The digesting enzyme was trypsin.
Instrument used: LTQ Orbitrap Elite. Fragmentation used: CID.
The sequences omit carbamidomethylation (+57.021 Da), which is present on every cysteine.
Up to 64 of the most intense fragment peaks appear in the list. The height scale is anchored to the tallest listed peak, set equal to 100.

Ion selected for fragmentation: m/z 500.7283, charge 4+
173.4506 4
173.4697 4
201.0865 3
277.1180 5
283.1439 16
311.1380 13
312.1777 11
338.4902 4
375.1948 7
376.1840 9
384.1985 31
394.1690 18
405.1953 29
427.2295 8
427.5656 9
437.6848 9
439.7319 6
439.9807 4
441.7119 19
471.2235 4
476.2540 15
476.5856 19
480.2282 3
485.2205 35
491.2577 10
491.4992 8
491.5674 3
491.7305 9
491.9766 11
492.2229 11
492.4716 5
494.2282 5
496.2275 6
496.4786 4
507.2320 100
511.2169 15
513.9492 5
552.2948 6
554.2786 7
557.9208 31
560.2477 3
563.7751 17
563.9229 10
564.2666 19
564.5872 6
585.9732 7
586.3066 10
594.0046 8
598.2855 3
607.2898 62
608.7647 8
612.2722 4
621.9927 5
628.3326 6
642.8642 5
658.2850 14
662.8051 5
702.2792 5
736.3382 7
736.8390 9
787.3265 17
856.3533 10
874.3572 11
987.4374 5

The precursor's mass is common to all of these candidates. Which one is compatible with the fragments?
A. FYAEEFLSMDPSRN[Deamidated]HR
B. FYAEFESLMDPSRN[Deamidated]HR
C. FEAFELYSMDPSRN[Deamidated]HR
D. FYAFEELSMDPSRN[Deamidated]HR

B: FYAEFESLMDPSRN[Deamidated]HR. b and y ion matches: 12 for A, 16 for B, 7 for C and 13 for D.

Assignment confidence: 0.95
Ions assigned: 201.09: internal AE, 277.12: internal EF, 283.14: a2, 311.14: b2, 312.18: y2, 338.49: y8+++, 375.19: y6-H2O++, 376.18: y9+++, 384.20: y6++, 405.20: y10+++, 441.71: y7++, 496.23: precursor-H2O++++, 496.48: precursor-H2O++++ isotope, 507.23: y8++, 511.22: b4, 563.78: y9++, 563.92: y14+++, 598.29: y10-H2O++, 607.29: y10++, 658.29: b5, 662.81: y11-H2O++, 736.34: y12-H2O++, 736.84: y12-H2O++ isotope, 787.33: b6, 856.35: b7-H2O, 874.36: b7, 987.44: b8